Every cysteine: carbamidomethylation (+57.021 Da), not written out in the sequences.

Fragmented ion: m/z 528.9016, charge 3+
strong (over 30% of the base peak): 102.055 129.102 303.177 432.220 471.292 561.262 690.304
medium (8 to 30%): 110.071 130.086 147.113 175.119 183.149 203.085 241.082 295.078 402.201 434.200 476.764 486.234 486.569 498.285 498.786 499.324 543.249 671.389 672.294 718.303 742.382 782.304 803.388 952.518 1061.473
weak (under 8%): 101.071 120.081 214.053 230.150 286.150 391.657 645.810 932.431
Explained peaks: y5 690.304, y4 561.262, y2 303.177, imm E 102.055, y3 432.220, y5-H2O 672.294, y6 803.388, b6 782.304, y1 175.119, y8 1061.473, y4-H2O 543.249, b6-CH4SO 718.303, b2 295.078, y6++ 402.201, TK internal 230.150, y7 932.431, imm Q 101.071, b6++ 391.657, y10++ 645.810, y2-NH3 286.150
Top candidate: M[Oxidation]M[Oxidation]TKEELEEEQR
Reliability: 99%
Runners-up: none close
Modified residues: oxidation on M1 and oxidation on M2
Calculated mass: 1583.6807 Da
Mass error: +1.4 ppm
Bonds covered: 9 of 11
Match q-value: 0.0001
From protein: Matrix-remodeling-associated protein 7 (MXRA7, P84157)
Residues: 156-167
Taxon: Homo sapiens
Order taken from the database: T3-K4

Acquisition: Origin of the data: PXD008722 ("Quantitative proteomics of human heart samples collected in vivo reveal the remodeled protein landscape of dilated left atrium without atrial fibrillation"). The sample was prepared from Homo sapiens. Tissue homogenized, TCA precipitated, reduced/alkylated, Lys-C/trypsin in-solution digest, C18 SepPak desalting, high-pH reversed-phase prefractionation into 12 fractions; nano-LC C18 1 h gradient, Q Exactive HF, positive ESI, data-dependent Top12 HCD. Recorded for this sample: material: right atrium biopsy; clinical group: mitral valve regurgitation; fraction: 6. Proteins were proteolysed with trypsin. Fragment ions were generated by HCD.